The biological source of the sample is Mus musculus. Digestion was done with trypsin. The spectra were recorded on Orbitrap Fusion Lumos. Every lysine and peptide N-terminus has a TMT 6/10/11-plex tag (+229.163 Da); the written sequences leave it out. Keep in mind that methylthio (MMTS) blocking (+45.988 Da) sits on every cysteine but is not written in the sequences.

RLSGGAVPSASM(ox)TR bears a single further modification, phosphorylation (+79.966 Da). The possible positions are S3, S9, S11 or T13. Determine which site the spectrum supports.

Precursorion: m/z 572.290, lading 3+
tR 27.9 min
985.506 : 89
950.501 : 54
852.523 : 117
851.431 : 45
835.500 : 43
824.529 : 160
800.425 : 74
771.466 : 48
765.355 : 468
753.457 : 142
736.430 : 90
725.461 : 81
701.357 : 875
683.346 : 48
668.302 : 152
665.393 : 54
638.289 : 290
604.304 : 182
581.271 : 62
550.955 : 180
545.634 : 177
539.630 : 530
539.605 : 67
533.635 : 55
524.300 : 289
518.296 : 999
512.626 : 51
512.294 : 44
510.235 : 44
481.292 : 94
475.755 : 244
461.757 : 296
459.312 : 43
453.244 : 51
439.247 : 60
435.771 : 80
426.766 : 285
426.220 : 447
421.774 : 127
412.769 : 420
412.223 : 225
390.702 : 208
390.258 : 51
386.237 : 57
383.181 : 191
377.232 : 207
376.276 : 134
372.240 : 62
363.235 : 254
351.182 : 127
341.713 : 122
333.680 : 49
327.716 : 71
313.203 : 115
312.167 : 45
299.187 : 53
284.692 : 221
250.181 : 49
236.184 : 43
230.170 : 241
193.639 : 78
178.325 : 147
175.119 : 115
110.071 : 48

Take b6++ at 426.220, b7++ at 475.755 and y7 at 765.355: this evidence fits S3 and not S9. A fit to b6++ at 426.220, b7++ at 475.755 and y7 at 765.355 is obtained with S3 and not with S11. There is a fit between b6++ at 426.220, b7++ at 475.755 and y7 at 765.355 and S3, and none between b6++ at 426.220, b7++ at 475.755 and y7 at 765.355 and T13. The modification resides on S3; written in full, RLS(ph)GGAVPSASM(ox)TR.

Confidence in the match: almost certain
What each peak is: 175.119 is y1 +R | 510.235 is y4 +SM(ox)T | 581.271 is y5 +A | 668.302 is y6 +S | 765.355 is y7 +P | 383.181 is y7++ | 193.639 is b1++ +R | 250.181 is b2++ +L | 333.680 is b3++ +S(ph) | 390.702 is b5++ +GG | 851.431 is b6 +A | 426.220 is b6++ | 950.501 is b7 +V | 475.755 is b7++ | 604.304 is y6-CH4SO | 701.357 is y7-CH4SO | 351.182 is y7-CH4SO++ | 800.425 is y8-CH4SO | 985.506 is y11-CH4SO | 284.692 is b3-H3PO4++ | 313.203 is b4-H3PO4++ | 341.713 is b5-H3PO4++ | 753.457 is b6-H3PO4 | 377.232 is b6-H3PO4++ | 852.523 is b7-H3PO4 | 426.766 is b7-H3PO4++ | 539.630 is precursor-H3PO4+++ | 550.955 is precursor-CH4SO+++ | 230.170 is intact tag